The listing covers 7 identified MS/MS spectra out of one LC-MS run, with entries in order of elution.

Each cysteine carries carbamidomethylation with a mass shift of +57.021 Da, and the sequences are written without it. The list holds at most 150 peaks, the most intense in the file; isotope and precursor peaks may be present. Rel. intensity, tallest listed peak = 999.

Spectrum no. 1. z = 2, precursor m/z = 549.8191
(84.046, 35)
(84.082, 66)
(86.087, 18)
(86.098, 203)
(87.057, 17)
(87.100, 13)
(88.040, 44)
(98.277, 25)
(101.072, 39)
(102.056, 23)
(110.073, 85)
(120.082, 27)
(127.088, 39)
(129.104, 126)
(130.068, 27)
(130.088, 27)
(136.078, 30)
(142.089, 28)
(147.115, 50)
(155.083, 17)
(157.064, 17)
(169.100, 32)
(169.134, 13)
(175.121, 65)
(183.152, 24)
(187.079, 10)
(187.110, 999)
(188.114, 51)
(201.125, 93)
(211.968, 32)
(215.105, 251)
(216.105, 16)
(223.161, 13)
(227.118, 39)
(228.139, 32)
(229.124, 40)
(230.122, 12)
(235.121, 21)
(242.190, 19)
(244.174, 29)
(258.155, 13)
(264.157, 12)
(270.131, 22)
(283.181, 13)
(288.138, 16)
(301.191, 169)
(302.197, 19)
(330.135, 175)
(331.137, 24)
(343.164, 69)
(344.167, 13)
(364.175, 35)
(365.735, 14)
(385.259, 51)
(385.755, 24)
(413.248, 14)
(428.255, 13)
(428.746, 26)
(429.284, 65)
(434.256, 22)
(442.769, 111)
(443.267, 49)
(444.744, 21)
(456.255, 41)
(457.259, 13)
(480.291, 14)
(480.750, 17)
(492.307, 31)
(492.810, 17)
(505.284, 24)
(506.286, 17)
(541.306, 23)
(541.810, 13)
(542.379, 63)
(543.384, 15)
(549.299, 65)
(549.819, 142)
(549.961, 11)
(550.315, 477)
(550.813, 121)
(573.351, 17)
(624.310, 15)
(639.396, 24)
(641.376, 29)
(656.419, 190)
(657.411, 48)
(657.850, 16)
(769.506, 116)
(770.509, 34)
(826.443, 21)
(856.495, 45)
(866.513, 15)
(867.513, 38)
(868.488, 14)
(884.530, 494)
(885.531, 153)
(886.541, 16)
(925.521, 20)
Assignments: imm K-NH3 = 84.082 | imm L/I = 86.098 | imm N = 87.057 | imm L/I 13C = 87.100 | a1 = 88.040 | GP-CO internal = 127.088 | y1-H2O = 129.104 | y1-NH3 = 130.088 | y1 = 147.115 | GP internal = 155.083 | a2 = 187.110 | a2 13C = 188.114 | b2 = 215.105 | LN internal = 228.139 | LK internal = 242.190 | y3-H2O = 283.181 | y3 = 301.191 | y3 13C = 302.197 | b3 = 330.135 | b3 13C = 331.137 | DLN internal = 343.164 | DLN internal 13C = 344.167 | y7 2+ = 385.259 | y4 = 429.284 | y8-NH3 2+ = 434.256 | y8 2+ = 442.769 | y8 2+ 13C = 443.267 | DLNL internal = 456.255 | DLNL internal 13C = 457.259 | y9 2+ = 492.307 | y9 2+ 13C = 492.810 | precursor-NH3 2+ = 541.306 | precursor-NH3 2+ 13C = 541.810 | y5 = 542.379 | y5 13C = 543.384 | precursor 2+ = 549.819 | y6-NH3 = 639.396 | y6 = 656.419 | y7 = 769.506 | y7 13C = 770.509 | y8-H2O = 866.513 | y8-NH3 = 867.513 | y8 = 884.530 | y8 13C = 885.531 | y8 13C2 = 886.541
Potential peptides: {"DVDLNLKGPK": "99%"}
Chemical formula: C48H83N13O16
Intensity explained: 68%
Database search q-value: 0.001
Measured neutral mass: 1097.624 Da

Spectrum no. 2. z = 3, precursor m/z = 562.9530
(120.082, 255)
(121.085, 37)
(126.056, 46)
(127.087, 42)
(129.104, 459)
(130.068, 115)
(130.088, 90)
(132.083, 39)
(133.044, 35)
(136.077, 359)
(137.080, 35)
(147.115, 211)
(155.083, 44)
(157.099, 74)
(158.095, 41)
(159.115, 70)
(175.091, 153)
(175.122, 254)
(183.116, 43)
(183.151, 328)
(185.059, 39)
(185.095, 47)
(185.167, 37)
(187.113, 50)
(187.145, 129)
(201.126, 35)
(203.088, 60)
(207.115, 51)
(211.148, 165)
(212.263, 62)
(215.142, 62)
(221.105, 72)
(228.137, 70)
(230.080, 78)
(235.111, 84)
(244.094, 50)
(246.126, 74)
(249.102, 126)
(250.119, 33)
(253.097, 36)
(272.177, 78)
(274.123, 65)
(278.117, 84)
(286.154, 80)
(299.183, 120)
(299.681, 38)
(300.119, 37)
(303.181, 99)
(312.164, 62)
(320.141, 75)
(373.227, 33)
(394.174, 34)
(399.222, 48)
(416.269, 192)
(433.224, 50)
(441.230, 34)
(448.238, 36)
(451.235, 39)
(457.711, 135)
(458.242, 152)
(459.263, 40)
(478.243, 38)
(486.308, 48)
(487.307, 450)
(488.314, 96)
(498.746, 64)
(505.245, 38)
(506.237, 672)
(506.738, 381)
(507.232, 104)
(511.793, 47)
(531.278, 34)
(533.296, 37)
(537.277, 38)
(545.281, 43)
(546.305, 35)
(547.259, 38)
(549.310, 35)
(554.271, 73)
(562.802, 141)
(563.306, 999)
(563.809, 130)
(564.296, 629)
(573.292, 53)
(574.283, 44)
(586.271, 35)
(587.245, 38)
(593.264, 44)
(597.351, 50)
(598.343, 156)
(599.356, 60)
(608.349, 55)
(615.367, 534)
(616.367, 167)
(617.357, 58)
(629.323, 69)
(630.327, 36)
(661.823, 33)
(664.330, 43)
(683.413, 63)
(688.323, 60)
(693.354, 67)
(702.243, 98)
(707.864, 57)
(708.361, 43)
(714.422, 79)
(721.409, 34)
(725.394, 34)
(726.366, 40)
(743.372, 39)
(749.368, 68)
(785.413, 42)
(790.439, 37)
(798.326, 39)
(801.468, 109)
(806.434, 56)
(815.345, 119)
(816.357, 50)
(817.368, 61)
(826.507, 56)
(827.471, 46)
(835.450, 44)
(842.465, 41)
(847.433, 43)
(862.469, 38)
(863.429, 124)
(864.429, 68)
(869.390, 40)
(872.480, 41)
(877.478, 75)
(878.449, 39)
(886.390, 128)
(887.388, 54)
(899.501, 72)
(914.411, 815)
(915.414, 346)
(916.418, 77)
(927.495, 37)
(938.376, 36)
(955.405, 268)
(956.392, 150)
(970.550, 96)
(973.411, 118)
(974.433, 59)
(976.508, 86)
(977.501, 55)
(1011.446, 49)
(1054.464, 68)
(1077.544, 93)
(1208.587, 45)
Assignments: imm Y = 136.077 | imm Y 13C = 137.080 | y1-NH3 = 158.095 | y1 = 175.122 | b2 = 230.080 | y2-NH3 = 286.154 | y2 = 303.181 | y3 = 416.269 | y4 = 487.307 | y4 13C = 488.314 | y5-NH3 = 598.343 | y5 = 615.367 | y5 13C = 616.367 | b6 = 702.243 | y6 = 714.422 | b7-NH3 = 798.326 | y7 = 801.468 | b7 = 815.345 | b8 = 886.390 | b8 13C = 887.388 | b9-H2O = 955.405 | b9-NH3 = 956.392 | b9 = 973.411 | b10-H2O = 1054.464
Potential peptides: {"DNYGHDLASVQALQR": "99%"}
Chemical formula: C71H111N23O25
Intensity explained: 24%
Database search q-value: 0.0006
Measured neutral mass: 1685.837 Da

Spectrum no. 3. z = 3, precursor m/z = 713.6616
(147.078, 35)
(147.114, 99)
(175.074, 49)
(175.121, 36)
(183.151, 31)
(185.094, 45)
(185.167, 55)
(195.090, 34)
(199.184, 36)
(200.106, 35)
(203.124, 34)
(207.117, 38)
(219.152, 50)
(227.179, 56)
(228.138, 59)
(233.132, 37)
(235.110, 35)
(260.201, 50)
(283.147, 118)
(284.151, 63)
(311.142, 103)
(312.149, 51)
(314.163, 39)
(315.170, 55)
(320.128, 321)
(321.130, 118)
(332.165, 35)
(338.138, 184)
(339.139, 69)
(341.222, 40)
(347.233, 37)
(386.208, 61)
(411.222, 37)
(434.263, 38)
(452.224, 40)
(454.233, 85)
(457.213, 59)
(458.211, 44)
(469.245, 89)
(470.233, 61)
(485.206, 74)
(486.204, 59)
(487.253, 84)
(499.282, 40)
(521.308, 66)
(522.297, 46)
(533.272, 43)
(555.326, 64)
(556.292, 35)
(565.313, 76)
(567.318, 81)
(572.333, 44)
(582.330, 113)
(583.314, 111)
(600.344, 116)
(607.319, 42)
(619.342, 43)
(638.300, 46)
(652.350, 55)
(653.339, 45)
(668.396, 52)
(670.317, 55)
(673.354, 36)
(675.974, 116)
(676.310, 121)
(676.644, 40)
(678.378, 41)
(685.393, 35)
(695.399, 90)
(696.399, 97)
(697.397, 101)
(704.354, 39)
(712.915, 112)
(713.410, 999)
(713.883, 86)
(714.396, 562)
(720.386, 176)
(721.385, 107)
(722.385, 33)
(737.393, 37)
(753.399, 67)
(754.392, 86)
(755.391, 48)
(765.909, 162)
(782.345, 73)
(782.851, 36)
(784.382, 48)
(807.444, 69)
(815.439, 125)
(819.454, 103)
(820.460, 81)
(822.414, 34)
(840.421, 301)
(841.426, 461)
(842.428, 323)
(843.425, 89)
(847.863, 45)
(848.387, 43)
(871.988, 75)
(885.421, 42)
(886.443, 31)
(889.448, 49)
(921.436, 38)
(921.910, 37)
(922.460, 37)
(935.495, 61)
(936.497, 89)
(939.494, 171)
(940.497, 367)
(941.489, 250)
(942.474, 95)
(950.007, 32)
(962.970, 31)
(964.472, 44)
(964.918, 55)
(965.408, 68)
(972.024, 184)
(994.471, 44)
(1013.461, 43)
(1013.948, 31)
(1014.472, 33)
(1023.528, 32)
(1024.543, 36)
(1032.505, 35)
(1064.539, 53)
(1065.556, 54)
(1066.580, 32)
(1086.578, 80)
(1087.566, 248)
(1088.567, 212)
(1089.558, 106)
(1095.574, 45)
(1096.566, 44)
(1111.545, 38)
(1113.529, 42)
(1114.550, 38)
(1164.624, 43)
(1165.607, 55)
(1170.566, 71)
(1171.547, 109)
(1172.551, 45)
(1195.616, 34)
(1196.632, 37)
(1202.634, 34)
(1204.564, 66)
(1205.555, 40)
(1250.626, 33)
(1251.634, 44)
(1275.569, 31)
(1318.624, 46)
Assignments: y1 = 147.114 | a2 = 183.151 | y6 = 533.272 | y13 2+ = 638.300 | y7 = 670.317 | y15 2+ = 782.345 | y15 2+ 13C = 782.851 | y8 = 784.382 | y16 2+ = 847.863 | y9 = 885.421 | y18 2+ = 964.918 | y19 2+ = 1013.461 | y10 = 1032.505 | y12 = 1204.564 | y13 = 1275.569
Potential peptides: {"IPSFMCQAGDFTNHNGTGGK": "90%"}
Chemical formula: C90H135N27O30S2
Intensity explained: 6%
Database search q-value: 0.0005
Measured neutral mass: 2137.963 Da

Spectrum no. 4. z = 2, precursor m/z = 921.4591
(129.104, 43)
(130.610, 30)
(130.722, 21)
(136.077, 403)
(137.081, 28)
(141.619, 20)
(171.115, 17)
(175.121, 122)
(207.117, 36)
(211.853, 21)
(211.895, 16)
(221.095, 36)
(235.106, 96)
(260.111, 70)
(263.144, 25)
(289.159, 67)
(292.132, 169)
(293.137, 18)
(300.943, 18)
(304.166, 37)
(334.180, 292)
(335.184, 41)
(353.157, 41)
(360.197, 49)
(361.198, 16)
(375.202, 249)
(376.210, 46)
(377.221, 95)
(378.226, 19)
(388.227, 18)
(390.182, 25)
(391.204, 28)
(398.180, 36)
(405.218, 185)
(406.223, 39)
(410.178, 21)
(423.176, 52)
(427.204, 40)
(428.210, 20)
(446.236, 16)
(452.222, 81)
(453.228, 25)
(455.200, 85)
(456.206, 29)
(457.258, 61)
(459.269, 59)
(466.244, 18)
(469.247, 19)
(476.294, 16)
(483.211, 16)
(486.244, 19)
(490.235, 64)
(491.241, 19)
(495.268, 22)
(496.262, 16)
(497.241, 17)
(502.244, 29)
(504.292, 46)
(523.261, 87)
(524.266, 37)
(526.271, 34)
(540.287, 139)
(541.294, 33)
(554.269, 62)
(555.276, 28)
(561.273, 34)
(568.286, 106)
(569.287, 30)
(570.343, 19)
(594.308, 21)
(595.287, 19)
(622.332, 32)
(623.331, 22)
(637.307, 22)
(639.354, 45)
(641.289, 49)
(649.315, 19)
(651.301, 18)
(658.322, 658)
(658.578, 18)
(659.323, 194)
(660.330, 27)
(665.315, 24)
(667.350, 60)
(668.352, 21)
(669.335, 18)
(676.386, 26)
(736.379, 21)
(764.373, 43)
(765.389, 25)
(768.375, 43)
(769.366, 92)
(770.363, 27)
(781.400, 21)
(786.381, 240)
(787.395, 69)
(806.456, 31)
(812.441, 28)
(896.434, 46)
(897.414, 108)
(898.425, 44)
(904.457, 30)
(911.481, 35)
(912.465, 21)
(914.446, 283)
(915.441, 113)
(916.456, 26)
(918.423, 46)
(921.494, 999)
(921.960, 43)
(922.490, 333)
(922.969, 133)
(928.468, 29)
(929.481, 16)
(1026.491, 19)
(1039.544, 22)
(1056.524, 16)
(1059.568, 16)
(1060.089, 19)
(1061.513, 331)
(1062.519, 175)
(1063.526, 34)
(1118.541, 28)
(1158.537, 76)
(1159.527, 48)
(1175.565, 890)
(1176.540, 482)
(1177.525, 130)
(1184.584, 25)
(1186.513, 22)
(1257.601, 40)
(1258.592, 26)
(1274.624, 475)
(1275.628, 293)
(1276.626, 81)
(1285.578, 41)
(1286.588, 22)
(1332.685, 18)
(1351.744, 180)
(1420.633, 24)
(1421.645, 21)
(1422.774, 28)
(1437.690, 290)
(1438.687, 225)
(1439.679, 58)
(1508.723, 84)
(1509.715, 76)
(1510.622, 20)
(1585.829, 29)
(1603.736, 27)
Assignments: imm Y = 136.077 | imm Y 13C = 137.081 | b2 = 171.115 | y1 = 175.121 | GY internal = 221.095 | YV internal = 263.144 | GYA internal = 292.132 | GYA internal 13C = 293.137 | y2 = 304.166 | b3 = 334.180 | b3 13C = 335.184 | y3 = 375.202 | a4 = 377.221 | a4 13C = 378.226 | NFQ internal = 390.182 | b4 = 405.218 | b4 13C = 406.223 | GYAY internal = 455.200 | GYAY internal 13C = 456.206 | y4 = 490.235 | y4 13C = 491.241 | YAYV internal = 497.241 | a5 = 540.287 | a5 13C = 541.294 | y5 = 561.273 | b5 = 568.286 | b5 13C = 569.287 | a6 = 639.354 | y6-NH3 = 641.289 | y6 = 658.322 | y6 13C = 659.323 | y6 13C2 = 660.330 | b6 = 667.350 | b6 13C = 668.352 | b7-NH3 = 764.373 | y7-H2O = 768.375 | y7-NH3 = 769.366 | y7-NH3 13C = 770.363 | b7 = 781.400 | y7 = 786.381 | y8-H2O = 896.434 | y8-NH3 = 897.414 | y8-NH3 13C = 898.425 | y8 = 914.446 | y8 13C = 915.441 | b8 = 928.468 | b9 = 1056.524 | y9 = 1061.513 | y9 13C = 1062.519 | y9 13C2 = 1063.526 | y10-NH3 = 1158.537 | y10 = 1175.565 | b10 = 1184.584 | y11-NH3 = 1257.601 | y11 = 1274.624 | y11 13C = 1275.628 | y11 13C2 = 1276.626 | y12 = 1437.690 | y12 13C = 1438.687 | y12 13C2 = 1439.679 | y13 = 1508.723 | y13 13C = 1509.715
Potential peptides: {"LGYAYVNFQQPADAER": "99%"}
Chemical formula: C83H120N22O26
Intensity explained: 61%
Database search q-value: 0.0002
Measured neutral mass: 1840.904 Da

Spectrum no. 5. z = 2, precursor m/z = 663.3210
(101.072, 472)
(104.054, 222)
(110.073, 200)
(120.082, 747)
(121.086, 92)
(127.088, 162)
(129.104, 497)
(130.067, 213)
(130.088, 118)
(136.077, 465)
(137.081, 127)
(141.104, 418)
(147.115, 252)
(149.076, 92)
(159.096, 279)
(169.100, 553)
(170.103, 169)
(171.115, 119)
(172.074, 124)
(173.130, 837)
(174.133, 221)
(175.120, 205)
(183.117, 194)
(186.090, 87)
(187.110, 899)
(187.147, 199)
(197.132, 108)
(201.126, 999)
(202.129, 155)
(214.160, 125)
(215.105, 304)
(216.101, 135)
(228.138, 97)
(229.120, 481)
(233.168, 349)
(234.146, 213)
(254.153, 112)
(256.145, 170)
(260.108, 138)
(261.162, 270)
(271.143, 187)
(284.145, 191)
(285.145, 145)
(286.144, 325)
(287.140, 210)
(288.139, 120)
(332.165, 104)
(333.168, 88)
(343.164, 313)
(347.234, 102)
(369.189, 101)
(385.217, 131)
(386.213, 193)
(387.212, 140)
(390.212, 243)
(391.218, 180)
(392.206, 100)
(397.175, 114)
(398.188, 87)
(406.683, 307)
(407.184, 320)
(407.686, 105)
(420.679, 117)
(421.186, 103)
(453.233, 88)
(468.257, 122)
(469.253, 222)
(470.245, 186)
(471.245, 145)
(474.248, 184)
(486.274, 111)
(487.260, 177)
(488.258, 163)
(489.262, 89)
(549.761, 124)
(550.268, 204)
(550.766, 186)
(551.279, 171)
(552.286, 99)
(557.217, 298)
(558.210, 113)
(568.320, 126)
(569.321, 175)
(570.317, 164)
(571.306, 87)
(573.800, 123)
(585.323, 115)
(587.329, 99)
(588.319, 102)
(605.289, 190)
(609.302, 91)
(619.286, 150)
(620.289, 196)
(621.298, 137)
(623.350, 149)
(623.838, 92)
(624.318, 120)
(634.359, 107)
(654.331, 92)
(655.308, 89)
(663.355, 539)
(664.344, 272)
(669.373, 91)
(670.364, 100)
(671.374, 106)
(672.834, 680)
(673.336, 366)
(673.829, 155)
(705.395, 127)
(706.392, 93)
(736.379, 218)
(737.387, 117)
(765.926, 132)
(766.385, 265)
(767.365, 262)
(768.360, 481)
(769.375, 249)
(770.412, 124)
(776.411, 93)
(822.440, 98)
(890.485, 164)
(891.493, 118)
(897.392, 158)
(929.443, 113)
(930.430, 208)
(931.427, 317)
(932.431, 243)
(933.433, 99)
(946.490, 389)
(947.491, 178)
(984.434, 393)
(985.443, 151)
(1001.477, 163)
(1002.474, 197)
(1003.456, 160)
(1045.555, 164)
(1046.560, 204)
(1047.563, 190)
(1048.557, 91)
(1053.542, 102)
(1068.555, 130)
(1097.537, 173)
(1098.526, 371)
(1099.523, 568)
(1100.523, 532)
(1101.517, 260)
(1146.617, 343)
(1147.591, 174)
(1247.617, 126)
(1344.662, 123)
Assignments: imm M = 104.054 | imm Y = 136.077 | imm Y 13C = 137.081 | y1 = 175.120 | a2 = 201.126 | a2 13C = 202.129 | b2 = 229.120 | y5 = 474.248 | y6 = 605.289 | y7 = 768.360 | y8 = 897.392 | y9 = 984.434 | y9 13C = 985.443 | y10 = 1097.537
Potential peptides: {"DLLSEYMGNAGR": "95%"}
Chemical formula: C55H88N16O20S
Intensity explained: 14%
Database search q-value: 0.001
Measured neutral mass: 1324.627 Da

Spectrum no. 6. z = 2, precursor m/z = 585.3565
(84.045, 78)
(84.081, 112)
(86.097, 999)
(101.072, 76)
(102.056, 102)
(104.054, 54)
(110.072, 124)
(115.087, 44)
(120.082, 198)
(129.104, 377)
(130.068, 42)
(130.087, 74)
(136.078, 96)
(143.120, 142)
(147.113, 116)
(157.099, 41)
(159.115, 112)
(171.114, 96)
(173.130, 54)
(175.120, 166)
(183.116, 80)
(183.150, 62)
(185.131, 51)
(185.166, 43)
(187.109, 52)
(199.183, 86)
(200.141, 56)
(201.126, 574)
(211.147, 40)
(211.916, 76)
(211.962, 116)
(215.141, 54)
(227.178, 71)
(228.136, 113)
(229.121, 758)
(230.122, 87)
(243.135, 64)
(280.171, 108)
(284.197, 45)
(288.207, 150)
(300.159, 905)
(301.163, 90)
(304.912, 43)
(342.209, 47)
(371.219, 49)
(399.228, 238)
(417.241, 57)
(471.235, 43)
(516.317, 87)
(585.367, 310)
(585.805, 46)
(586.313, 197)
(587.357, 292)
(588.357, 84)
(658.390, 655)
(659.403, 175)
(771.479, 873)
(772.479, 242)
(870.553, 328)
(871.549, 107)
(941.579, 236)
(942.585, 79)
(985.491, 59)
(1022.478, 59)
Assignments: imm E-H2O = 84.045 | imm L/I = 86.097 | imm E = 102.056 | AV-CO internal = 143.120 | AV internal = 171.114 | y1 = 175.120 | LA internal = 185.131 | a2 = 201.126 | EI-CO internal = 215.141 | b2 = 229.121 | b2 13C = 230.122 | EI internal = 243.135 | LAV internal = 284.197 | y2 = 288.207 | b3 = 300.159 | b3 13C = 301.163 | b4 = 399.228 | y3 = 417.241 | y4 = 516.317 | y5 = 587.357 | y5 13C = 588.357 | y6 = 658.390 | y7 = 771.479 | y7 13C = 772.479 | y8 = 870.553 | y8 13C = 871.549 | y9 = 941.579 | y9 13C = 942.585
Potential peptides: {"DLAVLAAVEIR": "99%"}
Chemical formula: C52H92N14O16
Intensity explained: 69%
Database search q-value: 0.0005
Measured neutral mass: 1168.698 Da

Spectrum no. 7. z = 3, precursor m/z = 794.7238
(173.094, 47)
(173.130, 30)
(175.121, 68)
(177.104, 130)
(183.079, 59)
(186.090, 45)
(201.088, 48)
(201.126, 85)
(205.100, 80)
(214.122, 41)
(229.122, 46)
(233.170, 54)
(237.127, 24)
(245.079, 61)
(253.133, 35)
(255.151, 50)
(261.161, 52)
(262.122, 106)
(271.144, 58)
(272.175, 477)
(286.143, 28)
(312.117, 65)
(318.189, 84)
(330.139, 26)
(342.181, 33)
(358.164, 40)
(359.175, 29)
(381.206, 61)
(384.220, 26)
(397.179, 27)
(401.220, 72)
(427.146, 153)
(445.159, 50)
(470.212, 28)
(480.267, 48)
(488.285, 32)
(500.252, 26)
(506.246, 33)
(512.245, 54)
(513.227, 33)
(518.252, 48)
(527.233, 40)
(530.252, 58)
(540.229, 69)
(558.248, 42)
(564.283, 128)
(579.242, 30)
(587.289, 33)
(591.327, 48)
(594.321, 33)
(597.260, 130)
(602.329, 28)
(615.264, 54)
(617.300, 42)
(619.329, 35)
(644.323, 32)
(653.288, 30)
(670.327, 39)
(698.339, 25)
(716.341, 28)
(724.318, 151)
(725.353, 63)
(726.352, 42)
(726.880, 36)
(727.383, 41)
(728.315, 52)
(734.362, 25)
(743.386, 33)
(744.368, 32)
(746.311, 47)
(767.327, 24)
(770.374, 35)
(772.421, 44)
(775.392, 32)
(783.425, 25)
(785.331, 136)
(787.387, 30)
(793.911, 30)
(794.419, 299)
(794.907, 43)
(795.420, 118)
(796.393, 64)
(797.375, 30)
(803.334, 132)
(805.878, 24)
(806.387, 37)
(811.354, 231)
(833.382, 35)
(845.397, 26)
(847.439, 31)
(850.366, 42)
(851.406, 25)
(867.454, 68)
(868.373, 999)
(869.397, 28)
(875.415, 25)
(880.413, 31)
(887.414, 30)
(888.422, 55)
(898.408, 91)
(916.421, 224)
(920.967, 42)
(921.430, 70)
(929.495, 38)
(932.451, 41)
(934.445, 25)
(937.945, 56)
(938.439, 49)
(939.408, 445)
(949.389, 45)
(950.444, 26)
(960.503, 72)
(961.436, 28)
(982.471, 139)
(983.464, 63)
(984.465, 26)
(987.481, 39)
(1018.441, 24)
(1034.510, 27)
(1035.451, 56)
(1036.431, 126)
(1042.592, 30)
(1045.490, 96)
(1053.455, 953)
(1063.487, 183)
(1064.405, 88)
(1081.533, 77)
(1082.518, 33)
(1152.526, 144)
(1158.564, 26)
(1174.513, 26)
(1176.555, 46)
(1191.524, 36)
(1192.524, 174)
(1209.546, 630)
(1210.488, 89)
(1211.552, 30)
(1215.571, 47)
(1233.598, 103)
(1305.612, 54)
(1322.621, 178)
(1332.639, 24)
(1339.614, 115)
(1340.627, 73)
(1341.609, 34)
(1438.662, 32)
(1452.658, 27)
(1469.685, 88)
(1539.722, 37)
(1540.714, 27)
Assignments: a2 = 177.104 | b2 = 205.100 | y2 = 253.133 | b3 = 262.122 | y4 = 480.267 | y5 = 594.321 | y6 = 725.353 | y6 13C = 726.352 | y14 2+ = 770.374 | y7 = 796.393 | y15-NH3 2+ = 797.375 | y15 2+ = 805.878 | y15 2+ 13C = 806.387 | y16 2+ = 887.414 | y17 2+ = 937.945 | y17 2+ 13C = 938.439 | y9 = 982.471 | y18 2+ = 987.481 | y10 = 1081.533 | y12 = 1339.614 | y12 13C = 1340.627 | y13 = 1438.662 | y14 = 1539.722 | y14 13C = 1540.714
Potential peptides: {"GFGFVTYATVEEVDAAMNARPH": "90%"}
Chemical formula: C106H156N28O33S
Intensity explained: 12%
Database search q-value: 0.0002
Measured neutral mass: 2381.150 Da

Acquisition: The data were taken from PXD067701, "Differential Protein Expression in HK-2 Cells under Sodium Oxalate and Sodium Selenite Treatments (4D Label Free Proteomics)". Taxonomy: Homo sapiens. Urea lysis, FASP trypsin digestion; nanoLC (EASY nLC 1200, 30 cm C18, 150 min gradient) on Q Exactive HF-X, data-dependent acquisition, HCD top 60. Peptides were generated by digestion with trypsin. For these spectra the fragmentation method was HCD.